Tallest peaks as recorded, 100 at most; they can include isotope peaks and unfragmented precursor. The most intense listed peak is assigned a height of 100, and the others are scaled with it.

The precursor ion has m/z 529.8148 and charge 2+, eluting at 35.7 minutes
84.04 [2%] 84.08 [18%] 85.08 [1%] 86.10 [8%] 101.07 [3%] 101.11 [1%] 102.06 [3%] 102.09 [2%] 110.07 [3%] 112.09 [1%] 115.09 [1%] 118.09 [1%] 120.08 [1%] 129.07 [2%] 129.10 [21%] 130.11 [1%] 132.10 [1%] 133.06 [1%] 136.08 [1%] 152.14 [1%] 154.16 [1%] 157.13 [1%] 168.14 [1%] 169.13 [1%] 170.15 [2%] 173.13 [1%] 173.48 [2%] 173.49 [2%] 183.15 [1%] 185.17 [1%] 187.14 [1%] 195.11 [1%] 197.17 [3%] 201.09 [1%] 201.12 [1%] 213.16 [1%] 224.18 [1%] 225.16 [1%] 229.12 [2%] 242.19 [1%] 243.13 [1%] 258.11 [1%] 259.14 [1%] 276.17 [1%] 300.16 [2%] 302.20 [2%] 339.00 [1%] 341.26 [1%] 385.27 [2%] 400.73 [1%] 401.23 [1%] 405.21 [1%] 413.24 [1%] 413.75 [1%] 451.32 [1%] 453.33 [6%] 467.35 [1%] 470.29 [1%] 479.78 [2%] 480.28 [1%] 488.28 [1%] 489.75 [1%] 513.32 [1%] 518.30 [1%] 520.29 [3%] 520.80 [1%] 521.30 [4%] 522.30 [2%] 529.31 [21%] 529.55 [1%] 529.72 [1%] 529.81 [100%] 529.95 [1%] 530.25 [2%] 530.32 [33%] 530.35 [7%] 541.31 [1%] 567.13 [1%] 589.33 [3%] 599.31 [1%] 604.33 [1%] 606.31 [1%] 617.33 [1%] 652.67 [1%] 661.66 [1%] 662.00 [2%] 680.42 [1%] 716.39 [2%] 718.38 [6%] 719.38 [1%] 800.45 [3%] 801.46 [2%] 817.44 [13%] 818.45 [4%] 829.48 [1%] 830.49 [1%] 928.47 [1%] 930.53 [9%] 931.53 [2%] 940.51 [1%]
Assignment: KLVEAIERT
Confidence: firm, 99%
Formula: C46H83N13O15 | Bonds covered: 7 of 8 | Source protein: Phosphatidylinositol 3-kinase regulatory subunit beta (PIK3R2, O00459) | Residues the ladder does not order: R8-T9
Interpreted peaks: p(2+) = 529.81; p(2+) isotope = 530.32; Imm-K-NH3 = 84.08; y7 = 817.44; y8 = 930.53; Imm-L/I = 86.10; y6 = 718.38; p-NH3(2+) = 521.30; y7 isotope = 818.45; y5 = 589.33; y1-H2O = 102.06; Imm-E-H2O = 84.04; y8 isotope = 931.53; int. VEA = 300.16; b2-H2O = 224.18; y6 isotope = 719.38; b2 = 242.19; y2 = 276.17; y2-NH3 = 259.14; y4 = 518.30; Imm-R-NH3 = 112.09; b3 = 341.26; int. LVEA = 413.24; Imm-K-NH3 isotope = 85.08; b2-NH3 = 225.16; y3 = 405.21; a1 = 101.11

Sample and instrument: The sample was obtained from Homo sapiens. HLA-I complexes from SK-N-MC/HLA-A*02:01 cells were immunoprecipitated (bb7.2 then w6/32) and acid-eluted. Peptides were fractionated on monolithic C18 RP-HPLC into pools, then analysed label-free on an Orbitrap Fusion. Sample conditions: run type: fraction series; strain: SK-N-MC expressing HLA-A*02:01; material: cells; health: Ewing sarcoma; treatment: interferon gamma; dose: 100 IU/mL; time: 24 h; extract: HLA class I peptides (bb7.2 immunoprecipitation); fraction: 4. Measurement was carried out with no protease digestion. Precursors were fragmented using HCD; instrument: Orbitrap Fusion.